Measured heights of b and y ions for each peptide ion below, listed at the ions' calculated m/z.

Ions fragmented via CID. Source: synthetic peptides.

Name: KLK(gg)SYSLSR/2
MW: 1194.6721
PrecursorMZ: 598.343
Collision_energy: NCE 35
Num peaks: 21
175.119 5 y1
231.637 1 y4(2+)
242.186 4 b2
262.151 8 y2
375.235 8 y3
411.229 2 b6(2+)
462.267 21 y4
467.771 10 b7(2+)
477.754 29 y7(2+)
484.324 19 b3
511.287 4 b8(2+)
534.296 65 y8(2+)
571.356 14 b4
625.330 27 y5
712.362 100 y6
734.420 6 b5
821.452 5 b6
934.536 9 b7
954.500 71 y7
1021.568 7 b8
1067.584 47 y8

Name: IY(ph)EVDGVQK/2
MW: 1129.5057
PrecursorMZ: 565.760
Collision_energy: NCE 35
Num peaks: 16
216.134 7 y4(2+)
275.171 10 y2
357.121 69 b2
374.240 2 y3
431.261 68 y4
486.164 57 b3
509.218 1 y8(2+)
546.288 59 y5
585.232 22 b4
645.357 35 y6
700.259 40 b5
757.280 12 b6
774.399 100 y7
856.349 14 b7
984.407 10 b8
1017.429 46 y8

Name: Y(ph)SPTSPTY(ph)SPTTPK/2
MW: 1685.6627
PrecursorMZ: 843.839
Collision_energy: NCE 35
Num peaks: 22
244.166 1 y2
331.069 1 b2
345.213 1 y3
428.122 1 b3
529.169 11 b4
543.314 6 y5
579.758 15 y10(2+)
616.201 8 b5
630.346 9 y6
678.808 100 y12(2+)
713.254 4 b6
722.324 3 y13(2+)
814.302 7 b7
873.375 4 y7
974.423 2 y8
1057.332 4 b8
1071.476 66 y9
1144.364 2 b9
1158.508 38 y10
1259.556 2 y11
1342.464 2 b11
1443.640 4 y13

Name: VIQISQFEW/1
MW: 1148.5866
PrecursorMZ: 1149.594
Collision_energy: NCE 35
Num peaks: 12
341.218 2 b3
454.302 4 b4
481.208 2 y3
541.334 6 b5
609.267 3 y4
669.393 20 b6
696.299 10 y5
809.383 9 y6
816.461 56 b7
937.441 12 y7
945.504 100 b8
1050.526 1 y8

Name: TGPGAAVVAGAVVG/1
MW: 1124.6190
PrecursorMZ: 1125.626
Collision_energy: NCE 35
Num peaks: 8
554.293 3 b7
653.362 8 b8
724.399 7 b9
781.420 4 b10
852.457 29 b11
951.526 94 b12
967.557 3 y12
1050.594 100 b13